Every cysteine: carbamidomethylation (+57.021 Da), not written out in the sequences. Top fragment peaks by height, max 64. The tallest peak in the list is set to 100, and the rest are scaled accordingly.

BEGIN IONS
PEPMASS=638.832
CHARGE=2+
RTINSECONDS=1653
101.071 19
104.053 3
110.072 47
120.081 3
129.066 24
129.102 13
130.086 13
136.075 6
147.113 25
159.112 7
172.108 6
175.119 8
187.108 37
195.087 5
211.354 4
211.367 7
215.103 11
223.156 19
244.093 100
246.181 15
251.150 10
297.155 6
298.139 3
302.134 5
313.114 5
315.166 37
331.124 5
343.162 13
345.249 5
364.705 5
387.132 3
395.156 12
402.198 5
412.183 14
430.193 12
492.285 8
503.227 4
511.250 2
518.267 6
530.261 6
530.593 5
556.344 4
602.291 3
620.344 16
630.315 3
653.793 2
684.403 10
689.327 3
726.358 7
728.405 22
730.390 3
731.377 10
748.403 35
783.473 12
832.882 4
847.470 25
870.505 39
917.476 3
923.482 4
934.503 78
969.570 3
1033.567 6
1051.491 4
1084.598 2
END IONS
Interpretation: GADVSVQQM[+15.9949]VVK (prob. 99%)
Modifications: oxidation on M9 | Formula: C53H93N15O19S | Calculated mass: 1275.6493 Da | Matched intensity: 74% | Cleavages seen: 10 of 11 | Protein: sn-glycerol-3-phosphate-binding periplasmic protein UgpB (ugpB, Q0K995) | Location: 369-380 | Residues whose order the peaks leave open: G1-A2
Fragment matches: 101.07: a2+, 104.05: immonium M, 129.07: b2+, 129.10: y1-H2O+, 130.09: y1-NH3+, 147.11: y1+, 159.11: internal VS-CO, 187.11: internal VS, 215.10: internal DV, 244.09: b3+, 246.18: y2+, 302.13: internal DVS, 315.17: a4+, 343.16: b4+, 345.25: y3+, 402.20: a5+, 412.18: b5-H2O+, 430.19: b5+, 492.29: y4+, 503.23: internal VQQM[+15.9949], 511.25: b6-H2O+, 556.34: y5-CH4SO+, 620.34: y5+, 630.32: p-NH3++, 684.40: y6-CH4SO+, 731.38: y6-NH3+, 748.40: y6+, 783.47: y7-CH4SO+, 847.47: y7+, 870.51: y8-CH4SO+, 917.48: y8-NH3+, 934.50: y8+, 969.57: y9-CH4SO+, 1033.57: y9+, 1084.60: y10-CH4SO+

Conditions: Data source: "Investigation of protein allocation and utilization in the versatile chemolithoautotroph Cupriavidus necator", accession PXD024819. Source species: Cupriavidus necator H16. Sample details: strain: H16 (DSM 428); genome: GCA_000009285.2; material: whole cells; setting: chemostat steady state; medium: minimal medium, ammonium limitation (fructose carbon source); dilution rate: 0.20 per hour. Digestion was done with trypsin. Setup: Q Exactive HF, HCD.